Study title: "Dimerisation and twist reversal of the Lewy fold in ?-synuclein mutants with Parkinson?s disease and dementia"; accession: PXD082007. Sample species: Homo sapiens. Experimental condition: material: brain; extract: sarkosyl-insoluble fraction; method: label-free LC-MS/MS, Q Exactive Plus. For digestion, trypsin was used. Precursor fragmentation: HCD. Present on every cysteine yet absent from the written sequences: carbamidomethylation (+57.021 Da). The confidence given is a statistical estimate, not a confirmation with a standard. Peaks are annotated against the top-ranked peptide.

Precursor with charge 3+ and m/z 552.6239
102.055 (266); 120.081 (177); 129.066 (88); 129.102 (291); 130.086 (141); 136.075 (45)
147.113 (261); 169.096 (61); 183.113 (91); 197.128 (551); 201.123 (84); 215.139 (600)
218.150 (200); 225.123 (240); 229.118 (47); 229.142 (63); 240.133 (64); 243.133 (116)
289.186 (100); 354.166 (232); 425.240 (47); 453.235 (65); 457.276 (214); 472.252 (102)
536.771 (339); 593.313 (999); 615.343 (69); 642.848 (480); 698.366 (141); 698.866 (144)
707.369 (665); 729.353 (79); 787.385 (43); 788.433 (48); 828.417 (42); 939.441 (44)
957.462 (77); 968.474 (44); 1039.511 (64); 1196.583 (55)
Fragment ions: 147.11 is y1 +K, 642.85 is y12^2, 707.37 is y13^2 +E, 243.13 is b2 +EL, 129.10 is y1-H2O, 130.09 is y1-NH3, 968.47 is y9-NH3, 225.12 is b2-H2O, 354.17 is b3-H2O, 102.06 is a1, 215.14 is a2, 183.11 is internal-IS-H2O, 201.12 is internal-IS
Proposed sequence: ELEISVGKSVSHENK, 90%
Elemental formula: C70H118N20O26 | Precursor error: -1.7 ppm | Backbone bonds with an ion: 3 of 14 | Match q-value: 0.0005 | Neutral mass: 1654.850 Da